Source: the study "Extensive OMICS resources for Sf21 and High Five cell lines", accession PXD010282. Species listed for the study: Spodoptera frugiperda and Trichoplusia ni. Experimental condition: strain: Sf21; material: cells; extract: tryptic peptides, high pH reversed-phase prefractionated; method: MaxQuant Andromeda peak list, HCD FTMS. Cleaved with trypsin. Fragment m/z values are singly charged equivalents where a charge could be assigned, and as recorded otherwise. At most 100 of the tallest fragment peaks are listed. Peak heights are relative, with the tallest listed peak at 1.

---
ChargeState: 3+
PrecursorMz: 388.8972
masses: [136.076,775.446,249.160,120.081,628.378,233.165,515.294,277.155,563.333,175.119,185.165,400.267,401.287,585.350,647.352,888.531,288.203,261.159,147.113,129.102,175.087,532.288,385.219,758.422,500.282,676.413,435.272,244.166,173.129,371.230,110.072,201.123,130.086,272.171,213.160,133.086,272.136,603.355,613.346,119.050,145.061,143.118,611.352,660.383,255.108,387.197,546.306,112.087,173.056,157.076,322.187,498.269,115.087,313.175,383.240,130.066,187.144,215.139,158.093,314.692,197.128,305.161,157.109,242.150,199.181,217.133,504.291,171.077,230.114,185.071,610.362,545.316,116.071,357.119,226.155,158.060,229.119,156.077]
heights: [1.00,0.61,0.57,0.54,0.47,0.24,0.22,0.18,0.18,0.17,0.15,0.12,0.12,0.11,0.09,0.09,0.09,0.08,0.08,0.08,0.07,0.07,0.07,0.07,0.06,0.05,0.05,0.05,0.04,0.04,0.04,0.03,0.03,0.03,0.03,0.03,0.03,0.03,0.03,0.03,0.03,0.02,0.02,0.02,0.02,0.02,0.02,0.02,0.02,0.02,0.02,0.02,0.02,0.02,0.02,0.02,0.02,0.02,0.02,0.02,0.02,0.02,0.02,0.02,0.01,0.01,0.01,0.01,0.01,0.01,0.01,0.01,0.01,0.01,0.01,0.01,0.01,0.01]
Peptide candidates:
  IYLFLDRPK - confident, 99%
Modifications: none; Formula: C57H89N13O13; Monoisotopic mass: 1163.6703 Da; Intensity explained: 71%; Bond coverage: 7 of 8; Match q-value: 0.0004
Fragment assignments: 112.087 = imm(R-NH3), 120.081 = imm(F), 129.102 = y1-H2O, 130.086 = y1-NH3, 136.076 = imm(Y), 147.113 = y1, 201.123 = internal-LD-CO, 226.155 = y2-H2O, 229.119 = internal-LD, 233.165 = internal-LF-CO, 244.166 = y2, 249.160 = a2, 261.159 = internal-LF, 272.136 = internal-DR, 277.155 = b2, 314.692 = y5^2+, 383.240 = y3-NH3, 385.219 = internal-LDR, 400.267 = y3, 498.269 = y4-NH3, 515.294 = y4, 532.288 = internal-FLDR, 610.362 = y5-H2O, 611.352 = y5-NH3, 628.378 = y5, 758.422 = y6-NH3, 775.446 = y6, 888.531 = y7